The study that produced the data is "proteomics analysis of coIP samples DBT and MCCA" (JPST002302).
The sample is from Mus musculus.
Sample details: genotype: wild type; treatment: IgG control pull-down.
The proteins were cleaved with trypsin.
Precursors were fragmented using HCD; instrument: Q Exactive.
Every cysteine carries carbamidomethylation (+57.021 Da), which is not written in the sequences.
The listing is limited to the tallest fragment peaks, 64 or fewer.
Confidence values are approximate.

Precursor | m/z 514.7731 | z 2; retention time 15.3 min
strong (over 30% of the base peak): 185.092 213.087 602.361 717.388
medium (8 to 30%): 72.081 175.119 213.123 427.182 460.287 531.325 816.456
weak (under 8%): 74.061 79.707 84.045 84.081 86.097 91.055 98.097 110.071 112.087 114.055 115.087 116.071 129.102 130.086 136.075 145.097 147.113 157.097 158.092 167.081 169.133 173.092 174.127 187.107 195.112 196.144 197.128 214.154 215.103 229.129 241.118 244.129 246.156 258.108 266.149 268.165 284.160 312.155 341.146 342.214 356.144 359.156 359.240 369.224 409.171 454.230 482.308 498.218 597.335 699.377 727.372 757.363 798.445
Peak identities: {"y1": 175.119, "y2": 246.156, "y3": 359.240, "y4": 460.287, "y5": 531.325, "y6": 602.361, "y7": 717.388, "y8": 816.456, "b2": 213.087, "b3": 312.155, "b4": 427.182, "b5": 498.218, "y1-NH3": 158.092, "y2-NH3": 229.129, "y3-NH3": 342.214, "y7-H2O": 699.377, "y8-H2O": 798.445, "b4-H2O": 409.171, "a2": 185.092, "a3": 284.160, "int AT-CO": 145.097, "int AT": 173.092, "int DV-CO": 187.107, "int DV": 215.103, "int AAT": 244.129, "int DAA": 258.108, "int DAAT": 359.156, "Imm-V": 72.081, "Imm-T": 74.061, "Imm-L/I": 86.097, "Imm-R-NH3": 112.087}
Peptide call: [Delta:H(2)C(2)]-ADVDAATLAR, probability 85%
Modified residues: an acetaldehyde adduct on the N-terminus; Share of listed intensity explained: 82%; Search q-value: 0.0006; Measured neutral mass: 1027.532 Da